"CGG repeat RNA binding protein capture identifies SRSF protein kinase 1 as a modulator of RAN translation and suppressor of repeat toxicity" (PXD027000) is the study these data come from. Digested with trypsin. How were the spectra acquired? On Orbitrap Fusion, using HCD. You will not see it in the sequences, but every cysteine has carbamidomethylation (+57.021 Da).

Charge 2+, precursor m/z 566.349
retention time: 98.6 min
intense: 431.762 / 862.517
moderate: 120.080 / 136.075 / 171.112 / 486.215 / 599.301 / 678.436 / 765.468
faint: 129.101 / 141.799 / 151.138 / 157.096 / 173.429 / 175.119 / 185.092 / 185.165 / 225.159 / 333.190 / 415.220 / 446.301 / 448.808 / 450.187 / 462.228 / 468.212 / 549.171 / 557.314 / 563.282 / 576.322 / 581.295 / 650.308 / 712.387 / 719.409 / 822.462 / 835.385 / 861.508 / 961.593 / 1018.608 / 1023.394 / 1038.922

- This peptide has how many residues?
  Number of residues: 11.

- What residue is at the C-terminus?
  Lysine [K].

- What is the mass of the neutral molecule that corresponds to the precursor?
  It is 1130.683 Da, since (m/z − 1.00728) × 2 gives that value.

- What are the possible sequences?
  IGVPSATEIIK[Label:2H(4)] - very strong

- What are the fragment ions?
  y8 = 862.517, y8^2+ = 431.762, y7 = 765.468, int. PSATEI = 599.301, b2 = 171.112, y6 = 678.436, y10 = 1018.608, int. PS = 185.092, y9 = 961.593, y1 = 151.138, int. GV-CO = 129.101, int. ATEI = 415.220, int. GV = 157.096

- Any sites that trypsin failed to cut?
  None present.

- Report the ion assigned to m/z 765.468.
  Identity of m/z 765.468: y7 - the last 7 residues (SATEIIK), charge 1+.